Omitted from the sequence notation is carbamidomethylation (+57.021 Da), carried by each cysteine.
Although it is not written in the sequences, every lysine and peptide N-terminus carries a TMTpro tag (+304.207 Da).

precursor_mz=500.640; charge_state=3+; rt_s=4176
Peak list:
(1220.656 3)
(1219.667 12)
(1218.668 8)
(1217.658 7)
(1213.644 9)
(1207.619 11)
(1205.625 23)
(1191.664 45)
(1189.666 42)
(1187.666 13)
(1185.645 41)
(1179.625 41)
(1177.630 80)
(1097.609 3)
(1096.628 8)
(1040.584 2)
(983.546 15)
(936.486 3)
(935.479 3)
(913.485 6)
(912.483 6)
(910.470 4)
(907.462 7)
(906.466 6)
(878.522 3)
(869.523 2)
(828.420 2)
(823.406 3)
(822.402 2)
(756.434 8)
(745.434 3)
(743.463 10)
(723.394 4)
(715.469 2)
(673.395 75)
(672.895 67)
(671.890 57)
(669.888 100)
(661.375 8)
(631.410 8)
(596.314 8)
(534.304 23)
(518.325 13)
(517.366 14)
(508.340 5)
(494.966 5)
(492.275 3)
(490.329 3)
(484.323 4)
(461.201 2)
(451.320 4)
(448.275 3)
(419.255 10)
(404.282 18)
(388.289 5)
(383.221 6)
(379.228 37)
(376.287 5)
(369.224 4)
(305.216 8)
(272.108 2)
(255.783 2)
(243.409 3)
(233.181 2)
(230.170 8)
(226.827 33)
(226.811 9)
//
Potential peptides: no confident match
Precursor neutral mass: 1498.898 Da

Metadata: Digestion of the proteins employed trypsin. The instrument in this experiment was Orbitrap Fusion Lumos.